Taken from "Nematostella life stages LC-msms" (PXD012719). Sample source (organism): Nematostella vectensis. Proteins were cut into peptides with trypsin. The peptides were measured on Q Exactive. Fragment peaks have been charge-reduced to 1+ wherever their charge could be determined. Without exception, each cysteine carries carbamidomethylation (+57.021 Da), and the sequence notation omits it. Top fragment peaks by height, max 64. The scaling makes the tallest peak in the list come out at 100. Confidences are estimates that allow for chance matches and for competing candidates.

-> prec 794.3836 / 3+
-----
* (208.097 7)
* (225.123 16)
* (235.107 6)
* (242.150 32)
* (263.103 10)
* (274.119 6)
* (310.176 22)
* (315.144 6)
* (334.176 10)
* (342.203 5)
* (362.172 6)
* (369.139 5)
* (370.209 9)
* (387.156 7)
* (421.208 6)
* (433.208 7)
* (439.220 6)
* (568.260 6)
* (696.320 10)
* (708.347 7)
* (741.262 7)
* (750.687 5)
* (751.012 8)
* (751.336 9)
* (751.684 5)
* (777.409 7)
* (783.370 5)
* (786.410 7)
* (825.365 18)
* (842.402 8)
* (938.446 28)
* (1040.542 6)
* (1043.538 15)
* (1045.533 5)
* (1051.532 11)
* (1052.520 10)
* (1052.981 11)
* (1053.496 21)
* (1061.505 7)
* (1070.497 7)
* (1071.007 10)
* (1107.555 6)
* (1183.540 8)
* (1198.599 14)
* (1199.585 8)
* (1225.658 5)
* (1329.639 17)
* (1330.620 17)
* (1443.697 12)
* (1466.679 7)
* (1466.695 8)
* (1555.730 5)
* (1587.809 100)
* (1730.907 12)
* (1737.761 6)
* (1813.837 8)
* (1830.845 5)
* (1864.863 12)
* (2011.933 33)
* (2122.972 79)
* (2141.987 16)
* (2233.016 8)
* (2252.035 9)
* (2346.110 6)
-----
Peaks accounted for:
310.176 y2
439.220 y3
568.260 y4
696.320 y5
825.365 y6
938.446 y7
1051.532 y8
1198.599 y9
1329.639 y10
1466.695 y11
1864.863 y14
2011.933 y15
1070.497 y16^2
242.150 b2
370.209 b3
1183.540 b9
1330.620 b10
1443.697 b11
421.208 y3-H2O
2122.972 y16-NH3
1061.505 y16-H2O^2
225.123 b2-NH3
1071.007 y16^2+i
Leading candidate: LQQFFNHHMFILEQEEYK
Estimated confidence: 0.99
Other contenders: n/a
Mods: none
Precursor mass error: -0.9 ppm
Explained intensity: 48%
Source protein: Uncharacterized protein (NEMVEDRAFT_v1g93924, A7RUG0)
Taxon: Nematostella vectensis